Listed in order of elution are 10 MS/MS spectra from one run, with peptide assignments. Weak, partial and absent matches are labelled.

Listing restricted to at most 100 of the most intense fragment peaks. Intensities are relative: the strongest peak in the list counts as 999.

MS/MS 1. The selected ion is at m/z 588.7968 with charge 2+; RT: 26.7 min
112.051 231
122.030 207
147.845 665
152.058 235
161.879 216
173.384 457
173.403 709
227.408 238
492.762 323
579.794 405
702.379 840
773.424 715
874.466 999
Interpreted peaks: y8 (874.466) | y6 (702.379) | y7 (773.424) | p-H2O++ (579.794) | y9-H2O++ (492.762)
Likeliest peptide: SSQTAEVDALR
Match confidence: 90%
Other possibilities: none
Mass error: +0.7 ppm | Intensity explained: 53% | Backbone bonds with an ion: 3 of 10 | Source protein: Bacterial extracellular solute-binding protein (FEAC_02050, A0A0D8FX36) | Measured neutral mass: 1175.579 Da | Order taken from the database: S1-Q3, E6-R11

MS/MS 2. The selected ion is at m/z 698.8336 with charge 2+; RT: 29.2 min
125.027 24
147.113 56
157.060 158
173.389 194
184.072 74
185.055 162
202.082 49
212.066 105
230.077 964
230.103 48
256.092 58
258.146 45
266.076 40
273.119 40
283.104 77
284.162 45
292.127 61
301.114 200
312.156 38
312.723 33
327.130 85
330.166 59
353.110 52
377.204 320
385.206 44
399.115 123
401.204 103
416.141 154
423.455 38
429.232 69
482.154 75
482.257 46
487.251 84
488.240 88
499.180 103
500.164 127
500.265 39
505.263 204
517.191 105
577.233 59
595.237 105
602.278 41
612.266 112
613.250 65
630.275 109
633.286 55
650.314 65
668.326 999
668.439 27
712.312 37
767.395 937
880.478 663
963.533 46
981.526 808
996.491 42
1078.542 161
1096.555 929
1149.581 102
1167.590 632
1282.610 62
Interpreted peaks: y5 (668.326) | b2 (230.077) | y6 (767.395) | y9 (1096.555) | y8 (981.526) | y7 (880.478) | y10 (1167.590) | y3 (377.204) | y4 (505.263) | b3 (301.114) | y9-H2O (1078.542) | b4 (416.141) | b5-NH3 (500.164) | b4-NH3 (399.115) | b6-H2O (612.266) | b6 (630.275) | b2-H2O (212.066) | b5 (517.191) | b5-H2O (499.180) | ADTL internal (401.204) | y10-H2O (1149.581) | y4-NH3 (488.240) | y4-H2O (487.251) | b3-H2O (283.104) | DTLV internal (429.232) | y5-H2O (650.314) | b6-NH3 (613.250) | y11 (1282.610) | YQ internal (292.127) | DTL internal (330.166) | y1 (147.113) | a2 (202.082) | y8-H2O++ (482.257) | y2-H2O (258.146) | a6 (602.278) | a3 (273.119) | DTL-H2O internal (312.156) | b7-NH3 (712.312)
Likeliest peptide: NN[Deamidated]ADTLVYQTEK
Match confidence: 95%
Other possibilities: N[Deamidated]NADTLVYQTEK, probability 5%
Mass error: +0.6 ppm | Intensity explained: 86% | Backbone bonds with an ion: 10 of 11 | Source protein: Chaperone protein DnaK (dnaK, A0A0D8FY77) | Measured neutral mass: 1395.653 Da | Order taken from the database: T10-E11

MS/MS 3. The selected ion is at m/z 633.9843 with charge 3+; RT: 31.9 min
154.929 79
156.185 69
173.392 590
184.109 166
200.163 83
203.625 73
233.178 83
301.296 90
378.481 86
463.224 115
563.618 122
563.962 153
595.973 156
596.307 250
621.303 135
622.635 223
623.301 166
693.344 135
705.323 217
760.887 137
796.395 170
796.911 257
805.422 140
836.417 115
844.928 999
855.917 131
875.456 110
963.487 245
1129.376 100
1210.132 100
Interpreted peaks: y17++ (844.928) | y18+++ M+1 (596.307) | y10 (963.487) | y16++ (796.395) | a2 (184.109) | y18+++ (595.973) | y8 (805.422) | y15++ (760.887) | y6 (621.303) | y17+++ (563.618) | y17-NH3++ (836.417)
Likeliest peptide: NPPAGSYHLGTIAMANTGK
Match confidence: 90%
Other possibilities: none
Mass error: +0.1 ppm | Intensity explained: 48% | Backbone bonds with an ion: 7 of 18 | Source protein: Peptidyl-prolyl cis-trans isomerase (cypB, A0A0D8FTG1) | Measured neutral mass: 1898.931 Da | Order taken from the database: G5-L9, G10-T11, I12-A13, M14-K19

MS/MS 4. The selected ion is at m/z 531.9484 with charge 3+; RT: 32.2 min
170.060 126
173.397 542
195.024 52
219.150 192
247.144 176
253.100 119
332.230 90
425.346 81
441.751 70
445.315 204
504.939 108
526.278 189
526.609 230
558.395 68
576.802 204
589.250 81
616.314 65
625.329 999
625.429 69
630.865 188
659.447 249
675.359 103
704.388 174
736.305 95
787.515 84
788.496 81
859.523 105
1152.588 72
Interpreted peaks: y6 (659.447) | p-NH3+++ M+1 (526.609) | y4 (445.315) | p-NH3+++ (526.278) | y12++ (630.865) | y13++ (704.388) | y8 (859.523) | y3 (332.230) | b5-H2O (589.250) | y7 (788.496) | y5 (558.395)
Likeliest peptide: WM[Oxidation]SSVQAQ[Deamidated]TILGKK
Match confidence: 90%
Other possibilities: WM[Oxidation]SSVQ[Deamidated]AQTILGKK, probability 10%
Mass error: +0.1 ppm | Intensity explained: 34% | Backbone bonds with an ion: 8 of 13 | Source protein: Putative ABC transporter-binding protein (FEAC_27220, A0A0D8FQH5) | Measured neutral mass: 1592.823 Da | Order taken from the database: S3-Q6, G12-K14

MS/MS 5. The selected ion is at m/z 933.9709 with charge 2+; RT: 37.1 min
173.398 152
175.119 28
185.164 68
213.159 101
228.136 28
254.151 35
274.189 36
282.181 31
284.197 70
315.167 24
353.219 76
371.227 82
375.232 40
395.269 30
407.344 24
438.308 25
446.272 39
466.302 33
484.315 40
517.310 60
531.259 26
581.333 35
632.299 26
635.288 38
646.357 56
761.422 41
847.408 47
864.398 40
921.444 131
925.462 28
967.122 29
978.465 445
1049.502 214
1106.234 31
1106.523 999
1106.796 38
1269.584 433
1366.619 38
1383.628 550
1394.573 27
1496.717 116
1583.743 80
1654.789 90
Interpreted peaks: y11 (1106.523) | y13 (1383.628) | y9 (978.465) | y12 (1269.584) | y10 (1049.502) | y8 (921.444) | y14 (1496.717) | b2 (213.159) | y16 (1654.789) | b4 (371.227) | y15 (1583.743) | b4-H2O (353.219) | b3 (284.197) | a2 (185.164) | y5 (517.310) | y6 (646.357) | b7 (761.422) | y3 (375.232) | b5 (484.315) | y4 (446.272) | y12++ (635.288) | y13-NH3 (1366.619) | y2 (274.189) | b6-NH3 (581.333) | b5-H2O (466.302) | LN internal (228.136) | y1 (175.119) | p-NH3++ (925.462) | SLN internal (315.167)
Likeliest peptide: VLASLNYGAGGW[Dioxidation]EAATVR
Match confidence: 90%
Other possibilities: none
Mass error: +0.0 ppm | Intensity explained: 88% | Backbone bonds with an ion: 15 of 17 | Source protein: Carbon monoxide dehydrogenase large chain (cutL1, A0A0D8FW69) | Measured neutral mass: 1865.927 Da | Order taken from the database: V1-L2, G11-W12

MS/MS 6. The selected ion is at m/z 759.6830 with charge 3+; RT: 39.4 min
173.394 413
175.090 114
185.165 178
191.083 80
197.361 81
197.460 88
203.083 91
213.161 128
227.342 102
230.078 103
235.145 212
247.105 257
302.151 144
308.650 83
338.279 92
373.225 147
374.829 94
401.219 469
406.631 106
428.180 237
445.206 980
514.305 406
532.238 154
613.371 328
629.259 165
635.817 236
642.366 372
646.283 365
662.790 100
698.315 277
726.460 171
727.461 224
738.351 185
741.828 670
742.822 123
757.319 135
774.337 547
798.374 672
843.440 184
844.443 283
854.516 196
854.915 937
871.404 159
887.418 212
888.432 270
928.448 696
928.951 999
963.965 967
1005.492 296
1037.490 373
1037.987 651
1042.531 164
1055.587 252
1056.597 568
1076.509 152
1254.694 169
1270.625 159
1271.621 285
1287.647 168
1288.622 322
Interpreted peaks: y16++ M+1 (928.951) | y17++ (963.965) | y15++ (854.915) | y16++ (928.448) | y14++ (798.374) | y13++ (741.828) | y18++ M+1 (1037.987) | y18++ (1037.490) | y18-CH4SO++ (1005.492) | y12++ (698.315) | b13-NH3++ (742.822) | a2 (175.090) | y11++ (662.790) | b2 (203.083)
Likeliest peptide: AMM[Oxidation]AFLLSAYDRDEVGGEER via the M+1 peak
Match confidence: 90%
Other possibilities: none
Intensity explained: 39% | Backbone bonds with an ion: 8 of 19 | Source protein: Glycine--tRNA ligase (glyQS, A0A0D8FUN0) | Measured neutral mass: 2276.027 Da (M+1 peak) | Order taken from the database: A1-M2, Y10-R20

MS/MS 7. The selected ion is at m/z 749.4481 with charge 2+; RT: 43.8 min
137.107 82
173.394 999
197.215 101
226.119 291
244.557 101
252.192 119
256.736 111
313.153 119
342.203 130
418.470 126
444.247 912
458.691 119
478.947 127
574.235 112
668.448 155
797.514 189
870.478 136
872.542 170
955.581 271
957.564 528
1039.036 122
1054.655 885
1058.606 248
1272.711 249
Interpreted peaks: y4 (444.247) | b10 (1054.655) | b9 (955.581) | b7 (797.514) | PQS internal (313.153)
Likeliest peptide: KLETLLVSAVPQSL
Match confidence: 60%
Other possibilities: none
Measured neutral mass: 1496.882 Da

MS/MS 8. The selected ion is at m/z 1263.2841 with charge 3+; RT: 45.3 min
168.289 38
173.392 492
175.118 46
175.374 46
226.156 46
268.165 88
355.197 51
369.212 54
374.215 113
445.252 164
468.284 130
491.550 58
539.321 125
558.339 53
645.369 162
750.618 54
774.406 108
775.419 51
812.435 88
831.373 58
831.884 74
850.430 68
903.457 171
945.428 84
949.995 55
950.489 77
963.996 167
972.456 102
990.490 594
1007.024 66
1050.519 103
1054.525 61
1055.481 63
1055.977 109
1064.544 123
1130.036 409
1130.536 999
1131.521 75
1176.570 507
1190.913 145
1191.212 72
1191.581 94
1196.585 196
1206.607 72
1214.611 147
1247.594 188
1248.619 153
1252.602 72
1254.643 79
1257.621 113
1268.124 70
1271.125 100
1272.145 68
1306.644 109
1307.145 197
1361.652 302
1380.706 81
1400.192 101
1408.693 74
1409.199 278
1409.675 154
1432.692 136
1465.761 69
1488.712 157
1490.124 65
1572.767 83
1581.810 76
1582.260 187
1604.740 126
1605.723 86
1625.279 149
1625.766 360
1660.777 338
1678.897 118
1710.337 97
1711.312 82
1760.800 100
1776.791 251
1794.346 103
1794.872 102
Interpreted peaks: y9 (990.490) | y10 (1176.570) | y31++ (1660.777) | y12 (1361.652) | y17 (1776.791) | b26++ M+1 (1307.145) | y34+++ (1196.585) | y11 (1247.594) | y8 (903.457) | y4 (445.252) | y6 (645.369) | y28++ (1488.712) | y30++ (1625.279) | y13 (1432.692) | b5 (468.284) | y15 (1604.740) | b6 (539.321) | b16 (1678.897) | y3 (374.215) | p-NH3+++ (1257.621) | b26++ (1306.644) | y20++ M+1 (1055.977) | y7 (774.406) | y34++ (1794.346) | b9 (972.456) | y27-NH3++ (1400.192) | b25++ (1271.125) | y32++ (1710.337) | b8 (812.435) | PAV internal (268.165) | y18++ (945.428) | y29-H2O++ (1572.767) | b12 (1254.643) | b18++ M+1 (950.489) | y27++ (1408.693) | y20++ (1055.481) | y16++ (831.373) | b18++ (949.995) | b4 (369.212) | y5 (558.339) | SPAV internal (355.197) | y1 (175.118) | PK internal (226.156)
Likeliest peptide: ISPAVASWC[Carbamidomethyl]GPKPITLGYLDGN[Deamidated]GANAWSQ[Deamidated]ESLAQAR
Match confidence: 80%
Other possibilities: none
Measured neutral mass: 3786.830 Da

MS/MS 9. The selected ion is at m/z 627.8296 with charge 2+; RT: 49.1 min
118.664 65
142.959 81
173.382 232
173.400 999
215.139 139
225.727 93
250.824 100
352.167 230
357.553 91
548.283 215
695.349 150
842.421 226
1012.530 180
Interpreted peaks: y6 (842.421) | y4 (548.283) | y8 (1012.530) | y5 (695.349) | a2 (215.139)
Likeliest peptide: EIGLFFPEFR
Match confidence: 90%
Other possibilities: none
Mass error: +0.1 ppm | Intensity explained: 33% | Backbone bonds with an ion: 4 of 9 | Source protein: Nucleoside diphosphate kinase (ndk, A0A0D8FYY3) | Measured neutral mass: 1253.645 Da | Order taken from the database: E1-I2, G3-L4, P7-R10

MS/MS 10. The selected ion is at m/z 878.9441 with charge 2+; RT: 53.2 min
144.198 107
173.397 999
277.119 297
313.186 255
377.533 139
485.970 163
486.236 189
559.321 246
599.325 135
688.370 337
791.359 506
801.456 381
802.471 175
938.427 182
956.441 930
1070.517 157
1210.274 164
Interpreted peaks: y9 (956.441) | b7 (801.456) | b6 (688.370) | y2-H2O (277.119) | b3 (313.186) | b5 (559.321) | y9-H2O (938.427)
Likeliest peptide: LAQFVELPFTSASAEF
Match confidence: 90%
Other possibilities: none
Mass error: +1.0 ppm | Intensity explained: 49% | Backbone bonds with an ion: 4 of 15 | Source protein: Bacterial extracellular solute-binding protein (FEAC_09250, A0A0D8FVB3) | Measured neutral mass: 1755.874 Da | Order taken from the database: L1-Q3, F4-V5, P8-F16

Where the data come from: The sample comes from Ferrimicrobium acidiphilum DSM 19497. Conditions of this sample: run type: fraction series; strain: DSM 19497; material: cells; fraction: basic reverse phase fraction 02. Digestion: trypsin. Spectra were recorded on Orbitrap Fusion using HCD fragmentation.